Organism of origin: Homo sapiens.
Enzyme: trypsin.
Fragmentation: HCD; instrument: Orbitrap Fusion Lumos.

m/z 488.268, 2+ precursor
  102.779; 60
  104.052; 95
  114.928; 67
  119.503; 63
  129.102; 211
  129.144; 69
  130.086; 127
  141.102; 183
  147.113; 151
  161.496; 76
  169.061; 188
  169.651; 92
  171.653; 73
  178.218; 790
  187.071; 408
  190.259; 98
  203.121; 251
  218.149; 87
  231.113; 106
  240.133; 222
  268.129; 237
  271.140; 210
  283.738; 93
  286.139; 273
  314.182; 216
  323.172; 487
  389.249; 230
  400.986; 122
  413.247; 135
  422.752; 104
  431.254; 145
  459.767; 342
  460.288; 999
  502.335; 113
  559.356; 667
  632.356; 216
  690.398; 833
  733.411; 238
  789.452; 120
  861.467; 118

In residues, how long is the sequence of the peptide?
Residues: 8.

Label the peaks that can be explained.
y1 at 147.11, y2 at 389.25, y3 at 460.29, y4 at 559.36, y5 at 690.40, y6 at 789.45, b2 at 187.07, b3 at 286.14, y1-H2O at 129.10, y1-NH3 at 130.09, b2-H2O at 169.06, b3-H2O at 268.13, internal AK(+114.04) at 314.18, internal VAK(+114.04) at 413.25, M immonium at 104.05

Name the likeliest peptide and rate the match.
1) EGVMVAK(+114.04)K, 99%